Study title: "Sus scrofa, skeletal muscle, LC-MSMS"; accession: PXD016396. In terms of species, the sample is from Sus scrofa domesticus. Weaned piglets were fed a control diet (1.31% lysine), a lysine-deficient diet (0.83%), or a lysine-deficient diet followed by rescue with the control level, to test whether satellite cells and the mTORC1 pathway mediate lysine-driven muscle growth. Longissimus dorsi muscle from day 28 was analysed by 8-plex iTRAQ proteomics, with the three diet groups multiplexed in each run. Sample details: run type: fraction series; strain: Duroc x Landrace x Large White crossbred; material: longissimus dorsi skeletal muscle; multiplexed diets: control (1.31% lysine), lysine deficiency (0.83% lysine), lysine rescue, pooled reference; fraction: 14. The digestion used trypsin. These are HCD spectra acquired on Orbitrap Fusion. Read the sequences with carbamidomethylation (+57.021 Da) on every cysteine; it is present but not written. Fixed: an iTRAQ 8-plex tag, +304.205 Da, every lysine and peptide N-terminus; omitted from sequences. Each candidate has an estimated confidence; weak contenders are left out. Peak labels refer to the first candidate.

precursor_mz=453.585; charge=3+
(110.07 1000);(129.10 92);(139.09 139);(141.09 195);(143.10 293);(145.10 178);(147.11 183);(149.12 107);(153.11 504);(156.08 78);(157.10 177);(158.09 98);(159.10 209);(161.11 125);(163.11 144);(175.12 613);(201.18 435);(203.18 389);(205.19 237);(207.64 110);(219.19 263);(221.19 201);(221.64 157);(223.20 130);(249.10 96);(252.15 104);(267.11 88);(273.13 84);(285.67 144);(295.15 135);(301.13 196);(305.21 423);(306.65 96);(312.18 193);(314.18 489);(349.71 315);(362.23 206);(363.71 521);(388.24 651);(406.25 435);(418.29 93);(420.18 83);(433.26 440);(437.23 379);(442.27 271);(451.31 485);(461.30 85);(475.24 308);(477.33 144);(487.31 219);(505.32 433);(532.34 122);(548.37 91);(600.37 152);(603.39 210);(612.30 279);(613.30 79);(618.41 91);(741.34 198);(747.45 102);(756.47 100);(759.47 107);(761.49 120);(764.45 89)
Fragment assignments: 175.12 y1 +R | 312.18 y2 +H | 475.24 y3 +Y | 612.30 y4 +H | 306.65 y4^2+ | 741.34 y5 +E | 406.25 b1 +T | 505.32 b2 +V | 618.41 b3 +I | 747.45 b4 +E | 158.09 y1-17 | 295.15 y2-17 | 487.31 b2-18 | 477.33 a2 | 110.07 imm H
Proposed sequence: TVIEHYHR
Assignment confidence: very strong
Lower-ranked matches: none close
Formula: C54[13C]7H95N18[15N]O16 | Intensity explained: 29% | Backbone bonds with an ion: 7 of 7 | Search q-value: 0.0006